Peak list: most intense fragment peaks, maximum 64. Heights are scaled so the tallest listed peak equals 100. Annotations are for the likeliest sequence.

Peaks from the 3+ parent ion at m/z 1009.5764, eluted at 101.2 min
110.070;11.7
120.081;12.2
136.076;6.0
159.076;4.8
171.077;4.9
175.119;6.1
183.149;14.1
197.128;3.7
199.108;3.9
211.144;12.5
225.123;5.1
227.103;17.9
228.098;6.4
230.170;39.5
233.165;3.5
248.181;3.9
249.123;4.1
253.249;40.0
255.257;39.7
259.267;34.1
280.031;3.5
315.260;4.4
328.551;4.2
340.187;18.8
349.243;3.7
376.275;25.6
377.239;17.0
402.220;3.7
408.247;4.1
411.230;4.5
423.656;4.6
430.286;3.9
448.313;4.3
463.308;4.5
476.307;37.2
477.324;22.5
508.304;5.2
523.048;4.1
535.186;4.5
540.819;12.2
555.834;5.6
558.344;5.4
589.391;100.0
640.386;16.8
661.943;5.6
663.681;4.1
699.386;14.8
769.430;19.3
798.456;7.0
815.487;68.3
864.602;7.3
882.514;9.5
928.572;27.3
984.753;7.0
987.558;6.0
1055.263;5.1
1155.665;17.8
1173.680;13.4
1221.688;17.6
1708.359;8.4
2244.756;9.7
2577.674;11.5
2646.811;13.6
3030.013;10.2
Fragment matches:
mz,ion
120.081,imm F
136.076,imm Y
159.076,internal-TG
183.149,internal-IP-CO
199.108,internal-TP
211.144,internal-IP
227.103,internal-PE
230.170,cleaved tag
249.123,internal-FT
340.187,internal-IPE
349.243,a1
376.275,y1
377.239,b1
448.313,a2
476.307,b2
477.324,y2
589.391,b3
640.386,y3
769.430,y4
815.487,b5
882.514,y5
928.572,b6
1155.665,b9-H2O
1173.680,b9
1221.688,y8
Potential peptides: {"[TMT6plex]-FVIPEISTGIIFTGTPIEIEYTK[TMT6plex]": "99%"}
Modified residues: a TMT 6/10/11-plex tag on the N-terminus and a TMT 6/10/11-plex tag on K23
Formula: C138[13C]8H230N26[15N]2O40
Theoretical neutral mass: 3025.7033 Da
Bonds covered: 12 of 22
Protein match: Kunitz-type trypsin inhibitor-like 2 protein (KIW84_013201, A0A9D5GXS4)
Position in protein: 89-111
Species: Pisum sativum

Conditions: Source species: Lathyrus oleraceus subsp. oleraceus. The sample: material: seed protein isolate. The sample was digested using trypsin. Instrument used: Q Exactive.